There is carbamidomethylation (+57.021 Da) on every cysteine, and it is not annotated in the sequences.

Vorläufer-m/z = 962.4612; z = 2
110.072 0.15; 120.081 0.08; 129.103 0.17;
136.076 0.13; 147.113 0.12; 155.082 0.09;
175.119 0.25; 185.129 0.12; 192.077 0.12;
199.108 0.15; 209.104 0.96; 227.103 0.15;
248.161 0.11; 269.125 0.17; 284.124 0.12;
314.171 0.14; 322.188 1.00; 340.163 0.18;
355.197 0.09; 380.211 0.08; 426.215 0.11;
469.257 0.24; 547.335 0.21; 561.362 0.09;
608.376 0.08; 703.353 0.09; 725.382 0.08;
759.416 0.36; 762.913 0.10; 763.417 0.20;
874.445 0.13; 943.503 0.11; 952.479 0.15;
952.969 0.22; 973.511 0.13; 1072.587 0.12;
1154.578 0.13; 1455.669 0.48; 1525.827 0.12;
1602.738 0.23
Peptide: AHIFPMADDYSDSLITK
Confidence in the match: 0.90
Modified residues: none; Theoretical neutral mass: 1922.9084 Da; Precursor mass error: -0.3 ppm; Bonds covered: 7 of 16; Protein's organism: Homo sapiens; Order not fixed by the main ion series: A1-H2, P5-Y10, S11-D12, S13-I15
Interpreted peaks: 147.113 (y1); 248.161 (y2); 561.362 (y5); 763.417 (y7); 1455.669 (y13); 1602.738 (y14); 209.104 (b2); 322.188 (b3); 469.257 (b4); 129.103 (y1-H2O); 110.072 (immonium H); 120.081 (immonium F); 136.076 (immonium Y)

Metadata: Sample from Homo sapiens. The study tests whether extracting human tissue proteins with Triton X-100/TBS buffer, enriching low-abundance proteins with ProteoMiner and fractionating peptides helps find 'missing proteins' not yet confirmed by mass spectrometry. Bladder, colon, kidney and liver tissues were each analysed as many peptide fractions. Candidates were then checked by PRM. Sample conditions: material: kidney tissue; method: LC-MS/MS, Q Exactive HF. Proteolysis: trypsin. Acquired with HCD fragmentation.